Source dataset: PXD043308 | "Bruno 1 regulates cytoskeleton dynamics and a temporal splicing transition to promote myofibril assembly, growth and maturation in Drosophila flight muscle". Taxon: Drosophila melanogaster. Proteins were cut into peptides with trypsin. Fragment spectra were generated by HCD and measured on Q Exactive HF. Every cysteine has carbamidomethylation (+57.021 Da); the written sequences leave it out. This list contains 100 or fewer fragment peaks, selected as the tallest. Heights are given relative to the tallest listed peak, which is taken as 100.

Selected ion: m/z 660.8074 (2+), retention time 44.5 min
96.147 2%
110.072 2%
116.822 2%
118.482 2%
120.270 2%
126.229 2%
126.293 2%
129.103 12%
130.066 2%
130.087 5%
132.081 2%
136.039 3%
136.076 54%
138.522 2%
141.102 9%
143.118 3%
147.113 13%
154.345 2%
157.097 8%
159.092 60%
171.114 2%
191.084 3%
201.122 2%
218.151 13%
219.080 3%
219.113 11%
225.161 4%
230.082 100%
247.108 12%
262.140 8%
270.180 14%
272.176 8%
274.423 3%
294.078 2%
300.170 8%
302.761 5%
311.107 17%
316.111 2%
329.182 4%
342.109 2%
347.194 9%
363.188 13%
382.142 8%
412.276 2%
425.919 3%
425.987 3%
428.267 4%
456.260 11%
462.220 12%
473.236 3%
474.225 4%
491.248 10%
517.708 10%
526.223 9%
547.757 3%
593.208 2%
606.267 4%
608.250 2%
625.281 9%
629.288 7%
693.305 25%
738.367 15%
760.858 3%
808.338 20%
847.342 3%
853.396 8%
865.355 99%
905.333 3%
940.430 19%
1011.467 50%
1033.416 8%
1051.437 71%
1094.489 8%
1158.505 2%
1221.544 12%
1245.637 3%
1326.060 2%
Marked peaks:
y1 +K 147.113
y2 +D 262.140
y3 +T 363.188
y4 +Q 491.248
y5 +D 606.267
y6 +S 693.305
y7 +D 808.338
y8 +G 865.355
y9 +W 1051.437
y9 2+ 526.223
y11 +GI 1221.544
b2 +VG 157.097
b3 +I 270.180
b4 +W 456.260
y1-NH3 130.087
y4-H2O 473.236
y4-NH3 474.225
y8-H2O 847.342
y9-H2O 1033.416
y9-NH3 2+ 517.708
b9-H2O 940.430
a2 129.103
a4 428.267
int(GI-CO) 143.118
int(GI) 171.114
int(IW-CO) 272.176
int(IW) 300.170
imm(W) 159.092
Candidate: VGIWGDSDQTDK (prob. 0.99)
PTMs: none; Formula: C56H85N15O22; Monoisotopic mass: 1319.5994 Da; Share of listed intensity explained: 52%; Bond coverage: 11 of 11; Protein: MICOS complex subunit MIC13 homolog QIL1 (QIL1, Q9VVH3)
Further peaks fit a co-eluting peptide: YM(+15.99)ASDLYDEAK, 2+, precursor 661.28. Ions: y2 218.151, b2 311.107, y3 347.194, b3 382.142, y4 462.220, y5 625.281, y6 738.367, y7 853.396, y9 1011.467, y10 1158.505